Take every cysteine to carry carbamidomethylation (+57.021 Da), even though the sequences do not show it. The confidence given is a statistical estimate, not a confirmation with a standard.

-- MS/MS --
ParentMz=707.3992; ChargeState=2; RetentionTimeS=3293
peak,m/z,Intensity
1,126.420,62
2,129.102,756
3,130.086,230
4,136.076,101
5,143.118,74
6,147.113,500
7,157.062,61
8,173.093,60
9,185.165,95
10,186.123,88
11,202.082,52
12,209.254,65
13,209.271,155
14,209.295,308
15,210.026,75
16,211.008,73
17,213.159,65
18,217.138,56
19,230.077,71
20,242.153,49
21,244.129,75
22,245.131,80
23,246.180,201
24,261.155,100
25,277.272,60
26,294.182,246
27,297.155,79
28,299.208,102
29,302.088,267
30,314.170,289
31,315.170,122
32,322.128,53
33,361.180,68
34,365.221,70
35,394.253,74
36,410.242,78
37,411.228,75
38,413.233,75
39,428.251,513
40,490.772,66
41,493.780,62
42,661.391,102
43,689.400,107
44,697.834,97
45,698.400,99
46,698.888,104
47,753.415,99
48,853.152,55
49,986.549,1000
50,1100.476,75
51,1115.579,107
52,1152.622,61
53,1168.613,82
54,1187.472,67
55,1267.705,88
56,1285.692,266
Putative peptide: KGLEPEVINSTVK
Conf.: 99%
Molecular formula: C62H108N16O21; Theoretical neutral mass: 1412.7875 Da; Share of listed intensity explained: 59%; Cleavages seen: 8 of 12; Source protein: 23S rRNA (Uracil-5-)-methyltransferase RumA (BSQ49_01930, A0A3Q8CC92); Location: 388-400; Observed mass: 1412.784 Da; Order taken from the database: P5-V7, I8-N9, S10-T11
Identified fragments: y9 at 986.549 | y1-18 at 129.102 | b4 at 428.251 | y1 at 147.113 | y12 at 1285.692 | y1-17 at 130.086 | y2 at 246.180 | y10 at 1115.579 | p-17^2+ at 698.888 | y6 at 661.391 | b3 at 299.208 | p-18^2+ at 698.400 | b7 at 753.415 | internal VI-28 at 185.165 | b2 at 186.123 | b12 at 1267.705 | b11 at 1168.613 | b4-18 at 410.242 | b4-17 at 411.228 | b9^2+ at 490.772 | internal VI at 213.159 | y9^2+ at 493.780 | internal NS at 202.082

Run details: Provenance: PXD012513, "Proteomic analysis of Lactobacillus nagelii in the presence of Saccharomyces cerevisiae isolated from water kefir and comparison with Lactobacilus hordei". Label-free proteomics of water kefir lactic acid bacteria (Lactobacillus nagelii and Lactobacillus hordei) grown alone or in co-culture with Saccharomyces cerevisiae, to predict metabolic exchange between bacteria and yeast. Cultures were grown in water kefir medium for 10 h in triplicate; this dataset holds a single-culture L. hordei run. Sample details: organism: Liquorilactobacillus hordei; strain: TMW 1.1822; material: whole culture cells; treatment: none (single culture); time: 10 hour; medium: water kefir medium. Cleavage enzyme: trypsin. MS instrument: Q Exactive HF | fragmentation: HCD.